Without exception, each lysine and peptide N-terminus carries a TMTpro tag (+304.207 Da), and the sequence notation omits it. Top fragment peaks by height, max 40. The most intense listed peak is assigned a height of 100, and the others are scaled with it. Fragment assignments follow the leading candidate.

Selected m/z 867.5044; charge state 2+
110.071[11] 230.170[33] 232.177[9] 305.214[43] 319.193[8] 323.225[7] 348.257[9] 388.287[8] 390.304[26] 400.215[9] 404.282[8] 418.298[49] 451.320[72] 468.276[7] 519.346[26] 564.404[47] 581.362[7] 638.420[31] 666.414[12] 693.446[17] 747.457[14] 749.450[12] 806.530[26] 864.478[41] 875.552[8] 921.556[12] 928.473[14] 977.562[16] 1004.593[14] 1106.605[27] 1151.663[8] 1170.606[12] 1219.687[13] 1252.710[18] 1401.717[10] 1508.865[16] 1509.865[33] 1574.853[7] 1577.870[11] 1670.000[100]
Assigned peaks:
- y1, 451.320
- y2, 564.404
- y3, 693.446
- y4, 806.530
- y5, 921.556
- b1, 418.298
- b2, 519.346
- b3, 666.414
- b5, 928.473
- b7, 1170.606
- y6-CH4SO, 1004.593
- y7-CH4SO, 1151.663
- y8-CH4SO, 1252.710
- b4-CH4SO, 749.450
- b5-CH4SO, 864.478
- b6-CH4SO, 977.562
- b7-CH4SO, 1106.605
- b8-CH4SO, 1219.687
- a1, 390.304
- a3, 638.420
- cleaved tag, 305.214
Suggested sequence: LTFM(ox)DLELK (prob. 99%)
Modifications: oxidation on M4
Elemental formula: C67[13C]14H134N12[15N]4O22S
Monoisotopic mass: 1732.9930 Da
Share of listed intensity explained: 63%
Backbone bonds with an ion: 8 of 8
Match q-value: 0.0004
Protein: Structural maintenance of chromosomes flexible hinge domain-containing protein 1 (Smchd1, Q6P5D8)
Location: 526-534
Observed mass: 1732.994 Da

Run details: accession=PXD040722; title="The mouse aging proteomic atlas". Biological source: Mus musculus. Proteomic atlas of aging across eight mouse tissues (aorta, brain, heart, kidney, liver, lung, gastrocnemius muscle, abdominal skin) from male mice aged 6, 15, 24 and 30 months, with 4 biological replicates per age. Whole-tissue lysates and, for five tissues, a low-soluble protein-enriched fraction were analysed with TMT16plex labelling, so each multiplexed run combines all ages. Conditions of this sample: strain: C57BL/6J; genotype: wild type; mixed in run: ages 6, 15, 24 and 30 months. The protease here was trypsin. What were the spectra measured on? Orbitrap Fusion Lumos.